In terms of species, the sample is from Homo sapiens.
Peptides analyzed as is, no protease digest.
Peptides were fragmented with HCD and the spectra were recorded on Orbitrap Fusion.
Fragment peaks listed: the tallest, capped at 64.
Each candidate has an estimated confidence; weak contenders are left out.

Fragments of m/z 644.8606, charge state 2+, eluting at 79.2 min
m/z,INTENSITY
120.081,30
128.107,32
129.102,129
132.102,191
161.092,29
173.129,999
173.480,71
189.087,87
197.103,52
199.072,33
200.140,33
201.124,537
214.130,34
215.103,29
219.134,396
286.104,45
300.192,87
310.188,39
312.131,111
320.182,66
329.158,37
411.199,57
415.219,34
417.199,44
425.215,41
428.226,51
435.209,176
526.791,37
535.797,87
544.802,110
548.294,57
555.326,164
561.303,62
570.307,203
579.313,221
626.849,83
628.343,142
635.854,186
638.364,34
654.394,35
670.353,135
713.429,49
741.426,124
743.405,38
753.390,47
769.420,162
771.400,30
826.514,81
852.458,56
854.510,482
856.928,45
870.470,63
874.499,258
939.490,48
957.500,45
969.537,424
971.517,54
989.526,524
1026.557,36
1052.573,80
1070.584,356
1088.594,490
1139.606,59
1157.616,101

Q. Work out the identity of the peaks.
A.
ion	m/z
y1 +L	132.10
y2 +S	219.13
y3 +T	320.18
y4 +D	435.21
y5 +I	548.29
y8 +GRI	874.50
y9 +D	989.53
y10 +V	1088.59
y10++	544.80
b2 +SL	201.12
b3 +V	300.19
b4 +D	415.22
b6 +GR	628.34
b7 +I	741.43
b8 +I	854.51
b9 +D	969.54
b10 +T	1070.58
b10++	535.80
b11 +S	1157.62
b11++	579.31
y4-H2O	417.20
y9-H2O	971.52
b10-H2O	1052.57
b10-H2O++	526.79
b11-H2O	1139.61
b11-H2O++	570.31
a2	173.13
a7	713.43
a8	826.51
parent-H2O++	635.85
internal TS-CO	161.09
internal TS	189.09
internal GR	214.13
internal VD	215.10
internal DGR	329.16
internal VDGR	428.23

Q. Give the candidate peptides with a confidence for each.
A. {"SLVDGRIIDTSL": 0.99}

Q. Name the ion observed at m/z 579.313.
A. The signal at m/z 579.313 corresponds to b11++, namely the first 11 residues (SLVDGRIIDTS), charge 2+.

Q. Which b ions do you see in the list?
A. b2, b3, b4, b6, b7, b8, b9, b10 and b11.

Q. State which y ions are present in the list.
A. y1, y2, y3, y4, y5, y8, y9 and y10.

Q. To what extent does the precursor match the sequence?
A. Since the calculated m/z is 644.8590, the error works out to +2.5 ppm.